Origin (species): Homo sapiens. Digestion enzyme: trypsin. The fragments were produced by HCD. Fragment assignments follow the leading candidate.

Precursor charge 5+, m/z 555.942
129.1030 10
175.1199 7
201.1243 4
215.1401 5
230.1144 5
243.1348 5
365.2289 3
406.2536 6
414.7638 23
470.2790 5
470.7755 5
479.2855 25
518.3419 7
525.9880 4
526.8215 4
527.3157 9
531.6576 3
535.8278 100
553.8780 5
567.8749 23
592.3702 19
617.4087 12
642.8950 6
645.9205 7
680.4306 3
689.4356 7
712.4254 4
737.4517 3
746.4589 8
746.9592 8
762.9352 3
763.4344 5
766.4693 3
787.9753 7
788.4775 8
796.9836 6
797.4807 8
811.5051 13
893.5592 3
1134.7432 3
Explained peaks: y1+ 175.1199, internal TI 215.1401, internal IE 243.1348, y6++ 365.2289, y7-NH3++ 406.2536, y7++ 414.7638, y8-H2O++ 470.2790, y8-NH3++ 470.7755, y8++ 479.2855, b9++ 518.3419, y9-H2O++ 526.8215, y9-NH3++ 527.3157, b15+++ 531.6576, y9++ 535.8278, b10++ 567.8749, y10++ 592.3702, b11++ 617.4087, y11++ 642.8950, b12++ 645.9205, b13-H2O++ 680.4306, b13++ 689.4356, y20+++ 712.4254, b14-H2O++ 737.4517, b14++ 746.4589, b14++ isotope 746.9592, y14-H2O++ 762.9352, y14-NH3++ 763.4344, b15-H2O++ 787.9753, b15-H2O++ isotope 788.4775, b15++ 796.9836, b15++ isotope 797.4807, b10+ 1134.7432
Match: KIKDRLPLAVVGSNTIIEVNGKRVR [99%]
Modified residues: none
Chemical formula: C122H219N39O34
Share of listed intensity explained: 88%
Protein: Septin-7 (SEPTIN7, Q16181)
Position in protein: 239-263